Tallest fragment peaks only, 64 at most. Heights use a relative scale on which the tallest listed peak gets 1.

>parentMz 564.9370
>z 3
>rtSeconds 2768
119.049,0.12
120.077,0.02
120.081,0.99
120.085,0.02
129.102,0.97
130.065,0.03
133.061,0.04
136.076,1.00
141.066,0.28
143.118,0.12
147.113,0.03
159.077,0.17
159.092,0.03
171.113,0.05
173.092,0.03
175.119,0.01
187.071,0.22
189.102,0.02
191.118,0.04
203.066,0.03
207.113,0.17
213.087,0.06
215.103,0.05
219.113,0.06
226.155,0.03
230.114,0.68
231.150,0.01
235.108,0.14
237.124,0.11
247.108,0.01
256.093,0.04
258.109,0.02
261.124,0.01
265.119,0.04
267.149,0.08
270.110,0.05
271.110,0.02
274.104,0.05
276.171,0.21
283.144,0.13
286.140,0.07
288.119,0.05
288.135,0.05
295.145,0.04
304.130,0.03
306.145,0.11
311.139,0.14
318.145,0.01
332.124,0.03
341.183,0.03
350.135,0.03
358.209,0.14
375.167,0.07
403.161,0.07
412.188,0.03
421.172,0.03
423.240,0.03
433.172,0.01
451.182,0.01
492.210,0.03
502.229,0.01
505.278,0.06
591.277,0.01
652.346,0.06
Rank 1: ADSFAVDATYFFKPN - 99%
Modifications: none
Error: +3.6 ppm
From protein: Porin OmpU (ompU, A0ABD4QS01)
Position in protein: 282-296
Species: Vibrio anguillarum
Measured neutral mass: 1691.789 Da
Peptide ends: one end was not made by the enzyme
Identified fragments: 136.076: immonium Y; 120.081: immonium F; 230.114: y2; 187.071: b2; 276.171: int. FK; 207.113: int. SF-CO; 159.077: a2; 311.139: int. YF; 235.108: int. SF; 358.209: y3; 283.144: int. YF-CO; 143.118: int. AV-CO; 237.124: int. TY-CO; 306.145: int. SFA; 267.149: int. FF-CO; 403.161: b4-H2O; 286.140: int. AVD; 219.113: int. FA; 213.087: y2-NH3; 505.278: y4; 652.346: y5; 274.104: b3; 215.103: int. VD; 288.135: int. SFA-H2O; 288.119: int. DAT; 270.110: int. DAT-H2O; 171.113: int. AV; 265.119: int. TY; 133.061: y1; 256.093: b3-H2O; 191.118: int. FA-CO; 295.145: int. FF; 421.172: b4; 492.210: b5; 332.124: int. DSF-H2O; 350.135: int. DSF; 423.240: int. FFK; 226.155: int. KP; 203.066: int. DS; 341.183: y3-NH3; 412.188: int. TYF; 173.092: int. AT; 591.277: b6; 247.108: int. TY-H2O; 451.182: int. DATY

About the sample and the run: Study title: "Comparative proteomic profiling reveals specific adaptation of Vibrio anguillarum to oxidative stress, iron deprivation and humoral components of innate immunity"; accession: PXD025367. Taxonomy: Vibrio anguillarum. Digestion enzyme: trypsin. MS2 spectra: HCD, acquired on Q Exactive.